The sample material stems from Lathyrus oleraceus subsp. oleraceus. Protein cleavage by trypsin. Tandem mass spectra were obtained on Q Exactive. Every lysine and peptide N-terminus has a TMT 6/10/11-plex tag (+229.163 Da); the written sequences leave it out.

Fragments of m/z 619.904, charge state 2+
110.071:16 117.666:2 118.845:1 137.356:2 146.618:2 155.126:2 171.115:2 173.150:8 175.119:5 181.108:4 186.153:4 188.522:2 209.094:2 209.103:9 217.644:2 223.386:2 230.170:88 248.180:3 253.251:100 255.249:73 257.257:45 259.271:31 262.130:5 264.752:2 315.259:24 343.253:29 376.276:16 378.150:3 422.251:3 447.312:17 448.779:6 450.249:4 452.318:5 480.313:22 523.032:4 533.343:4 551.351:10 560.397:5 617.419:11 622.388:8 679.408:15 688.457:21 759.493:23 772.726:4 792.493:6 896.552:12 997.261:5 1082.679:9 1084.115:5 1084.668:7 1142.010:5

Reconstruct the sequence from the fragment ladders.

The precursor at m/z 619.904, charge 2+, has a neutral mass of 1237.793 Da.

y ladder, read from the C-terminal end, beginning with water plus a proton (19.018):
y1 376.276: +357.258 = K(+229.16)
y2 447.312: +71.036 = A
y3 560.397: +113.085 = L/I
y4 617.419: +57.022 = G
y5 688.457: +71.038 = A
y6 759.493: +71.036 = A
y7 896.552: +137.059 = H
What remains between the final y ion and the whole peptide (MH+)? 342.25 = L/I with the terminal +229.16

The b series goes from the N-terminus, and its starting value is a proton (1.007):
b1 343.253: +342.246 = L/I with the terminal +229.16
b2 480.313: +137.060 = H
b3 551.351: +71.038 = A
b4 622.388: +71.037 = A
b5 679.408: +57.020 = G
b6 792.493: +113.085 = L/I
Remaining mass between the last b ion and MH+ - H2O: 428.30 = maybe A + K(+229.16); order not shown

The peptide IHAAGIAK is the match, with a theoretical mass of 1237.791 Da. These steps cannot tell L from I.

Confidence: 0.99
Peak identities:
- whole tag, 230.170
- b(1), 343.253
- a(1), 315.259
- y(6), 759.493
- b(2), 480.313
- y(5), 688.457
- y(2), 447.312
- immonium H, 110.071
- y(1), 376.276
- b(5), 679.408
- y(7), 896.552
- y(4), 617.419
- b(3), 551.351
- b(4), 622.388
- b(6), 792.493
- y(7)++, 448.779
- y(3), 560.397
- a(2), 452.318
- b(3)-H2O, 533.343